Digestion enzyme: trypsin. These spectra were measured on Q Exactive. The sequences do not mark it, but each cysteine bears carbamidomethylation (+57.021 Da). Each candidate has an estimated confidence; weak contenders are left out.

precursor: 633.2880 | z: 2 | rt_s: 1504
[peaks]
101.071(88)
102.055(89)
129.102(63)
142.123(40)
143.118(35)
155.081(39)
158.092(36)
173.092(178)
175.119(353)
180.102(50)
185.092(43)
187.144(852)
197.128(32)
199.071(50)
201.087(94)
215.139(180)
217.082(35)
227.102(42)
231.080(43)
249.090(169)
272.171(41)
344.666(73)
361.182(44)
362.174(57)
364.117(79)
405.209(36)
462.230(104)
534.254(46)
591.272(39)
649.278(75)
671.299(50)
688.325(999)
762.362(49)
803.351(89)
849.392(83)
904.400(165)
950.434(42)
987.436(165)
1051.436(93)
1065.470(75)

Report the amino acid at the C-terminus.
Arginine [R].

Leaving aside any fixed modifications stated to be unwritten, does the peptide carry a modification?
Yes, report oxidation on M3.

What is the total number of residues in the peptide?
Length: 11 residues.

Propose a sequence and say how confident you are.
- TIM[Oxidation]TDPETADR (prob. 0.99)

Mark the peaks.
m/z 175.119: y1
m/z 361.182: y3
m/z 462.230: y4
m/z 591.272: y5
m/z 688.325: y6
m/z 344.666: y6 2+
m/z 803.351: y7
m/z 904.400: y8
m/z 1051.436: y9
m/z 215.139: b2
m/z 362.174: b3
m/z 158.092: y1-NH3
m/z 671.299: y6-NH3
m/z 987.436: y9-CH4SO
m/z 197.128: b2-H2O
m/z 187.144: a2
m/z 155.081: internal TA-H2O
m/z 173.092: internal TA
m/z 199.071: internal TD-H2O
m/z 217.082: internal TD
m/z 227.102: internal PE
m/z 231.080: internal M[Oxidation]T-H2O
m/z 249.090: internal M[Oxidation]T
m/z 364.117: internal M[Oxidation]TD
m/z 102.055: immonium E

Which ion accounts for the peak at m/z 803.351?
m/z 803.351 is identified as y7, representing the last 7 residues (DPETADR), charge 1+.

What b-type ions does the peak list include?
b2 and b3.

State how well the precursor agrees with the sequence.
That is an error of +0.7 ppm, since the calculated m/z is 633.2875.